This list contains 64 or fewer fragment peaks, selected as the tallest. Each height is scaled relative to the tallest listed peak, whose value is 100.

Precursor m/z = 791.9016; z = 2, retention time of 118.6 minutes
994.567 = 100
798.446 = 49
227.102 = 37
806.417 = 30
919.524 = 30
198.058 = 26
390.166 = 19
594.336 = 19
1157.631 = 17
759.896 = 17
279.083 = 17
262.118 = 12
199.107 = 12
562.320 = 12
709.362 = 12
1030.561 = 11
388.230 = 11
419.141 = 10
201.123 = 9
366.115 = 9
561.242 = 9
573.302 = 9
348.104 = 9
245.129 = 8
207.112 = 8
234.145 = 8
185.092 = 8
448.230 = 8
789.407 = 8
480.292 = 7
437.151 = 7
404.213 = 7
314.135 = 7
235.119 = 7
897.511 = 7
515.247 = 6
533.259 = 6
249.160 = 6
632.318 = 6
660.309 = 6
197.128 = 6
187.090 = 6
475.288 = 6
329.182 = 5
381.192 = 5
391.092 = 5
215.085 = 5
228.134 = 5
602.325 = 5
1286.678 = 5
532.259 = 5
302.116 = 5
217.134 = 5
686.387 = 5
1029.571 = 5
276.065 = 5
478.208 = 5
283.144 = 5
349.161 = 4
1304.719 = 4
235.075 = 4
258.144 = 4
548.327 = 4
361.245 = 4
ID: MM(+15.99)SAVQPFISGAISK
Match confidence: weak
Runners-up: M(+15.99)MSAVQPFISGAISK - weak
The doubt is over which residue is modified.
Species: Chlorobaculum tepidum
Fragment assignments (first sequence):
b2-CH4SO	215.085
y2	234.145
b2	279.083
b3-CH4SO	302.116
b3-H2O	348.104
b3	366.115
b4-H2O	419.141
b4	437.151
y5	475.288
y6	562.320
y9	919.524
y10-H2O	1029.571
y10-NH3	1030.561
y13	1304.719
Probable co-eluting peptide: ISPEYPVPVVDVNR, charge 2, m/z 792.42; its peaks: b2 201.123, y3 388.230, y5 602.325, y7 798.446, y8 897.511, y9 994.567, y10 1157.631, y11 1286.678

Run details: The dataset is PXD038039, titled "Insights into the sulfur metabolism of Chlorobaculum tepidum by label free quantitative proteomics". The biological source of the sample is Chlorobaculum tepidum TLS. Experimental condition: material: whole cell lysate; time: 20 hours post incubation. Proteolysis was carried out with trypsin. Fragmentation | HCD.